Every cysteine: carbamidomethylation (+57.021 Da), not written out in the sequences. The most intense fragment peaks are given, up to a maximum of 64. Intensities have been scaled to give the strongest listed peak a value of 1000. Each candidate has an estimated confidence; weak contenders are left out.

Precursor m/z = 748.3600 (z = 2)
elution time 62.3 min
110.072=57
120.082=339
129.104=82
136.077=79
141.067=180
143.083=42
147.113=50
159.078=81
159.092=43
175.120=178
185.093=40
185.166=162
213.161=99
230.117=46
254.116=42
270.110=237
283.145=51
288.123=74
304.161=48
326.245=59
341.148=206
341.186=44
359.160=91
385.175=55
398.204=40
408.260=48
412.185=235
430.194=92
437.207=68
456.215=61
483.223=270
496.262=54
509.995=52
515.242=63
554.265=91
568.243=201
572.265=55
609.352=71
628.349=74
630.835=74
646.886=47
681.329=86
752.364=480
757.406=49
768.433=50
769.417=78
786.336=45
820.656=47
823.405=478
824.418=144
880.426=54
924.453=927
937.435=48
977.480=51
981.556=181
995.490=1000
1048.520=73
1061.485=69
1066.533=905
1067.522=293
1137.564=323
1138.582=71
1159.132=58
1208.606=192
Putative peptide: GTEAAAATAAIMMMR
Est. probability: 99%
Chemical formula: C60H106N18O20S3 | Calculated monoisotopic mass: 1494.6993 Da | Mass error: +4.1 ppm | Backbone bonds with an ion: 12 of 14 | Species: Homo sapiens | Neutral mass: 1494.705 Da
Peaks accounted for:
y9 995.490
y8 924.453
y10 1066.533
y6 752.364
y7 823.405
y11 1137.564
b6-H2O 483.223
b3-H2O 270.110
b5-H2O 412.185
b4-H2O 341.148
y4 568.243
y12 1208.606
b2-H2O 141.067
y1 175.120
b5 430.194
b4 359.160
b7-H2O 554.265
y5 681.329
b2 159.078
b3 288.123
y10-H2O 1048.520
y3 437.207
b7 572.265
y9-H2O 977.480
internal-AA 143.083

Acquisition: The sample material stems from Homo sapiens. Ion dissociation was performed by HCD.